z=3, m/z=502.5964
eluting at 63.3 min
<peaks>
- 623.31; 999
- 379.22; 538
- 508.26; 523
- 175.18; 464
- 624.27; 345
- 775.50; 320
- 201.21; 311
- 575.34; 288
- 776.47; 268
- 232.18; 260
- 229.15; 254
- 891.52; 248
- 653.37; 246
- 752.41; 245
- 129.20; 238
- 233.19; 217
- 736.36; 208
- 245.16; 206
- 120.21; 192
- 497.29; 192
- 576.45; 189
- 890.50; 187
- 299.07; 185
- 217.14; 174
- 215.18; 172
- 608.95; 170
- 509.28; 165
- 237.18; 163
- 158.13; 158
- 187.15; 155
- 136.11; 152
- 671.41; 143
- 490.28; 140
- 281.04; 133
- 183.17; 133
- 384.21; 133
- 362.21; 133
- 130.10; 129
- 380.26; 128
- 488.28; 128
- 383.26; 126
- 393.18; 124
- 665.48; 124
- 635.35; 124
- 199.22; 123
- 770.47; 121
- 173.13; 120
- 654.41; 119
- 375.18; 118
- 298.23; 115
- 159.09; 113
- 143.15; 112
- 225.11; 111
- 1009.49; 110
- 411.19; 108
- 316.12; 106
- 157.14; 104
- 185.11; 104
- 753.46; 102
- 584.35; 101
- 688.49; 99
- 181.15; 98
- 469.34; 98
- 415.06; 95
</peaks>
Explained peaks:
m/z 175.18: y1 +R
m/z 232.18: y2 +G
m/z 379.22: y3 +F
m/z 508.26: y4 +E
m/z 623.31: y5 +D
m/z 736.36: y6 +I
m/z 1009.49: y9 +SSV
m/z 497.29: b4
m/z 584.35: b5 +S
m/z 671.41: b6 +S
m/z 770.47: b7 +V
m/z 157.14: y1-H2O
m/z 158.13: y1-NH3
m/z 362.21: y3-NH3
m/z 490.28: y4-H2O
m/z 653.37: b6-H2O
m/z 752.41: b7-H2O
m/z 469.34: a4
m/z 120.21: Imm-F
m/z 380.26: y3 13C
m/z 509.28: y4 13C
m/z 624.27: y5 13C
m/z 654.41: b6-H2O 13C
m/z 753.46: b7-H2O 13C
Proposed sequence: LFVHSSVIDEFGR, very strong, 99%
Modifications: none
Theoretical neutral mass: 1504.7674 Da
Error: -0.0 ppm
Backbone bonds with an ion: 9 of 12
Order not fixed by the main ion series: L1-H4

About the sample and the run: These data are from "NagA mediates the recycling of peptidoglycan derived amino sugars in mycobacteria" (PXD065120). Origin (species): Mycolicibacterium smegmatis. Recorded for this sample: material: whole cells; medium: Middlebrook 7H9; time: mid-exponential phase (OD600 0.8); genotype: wild type. Enzyme used for proteolysis: trypsin. What were the spectra measured on? Orbitrap Fusion. The fragment scans are low resolution (about ±0.5 m/z).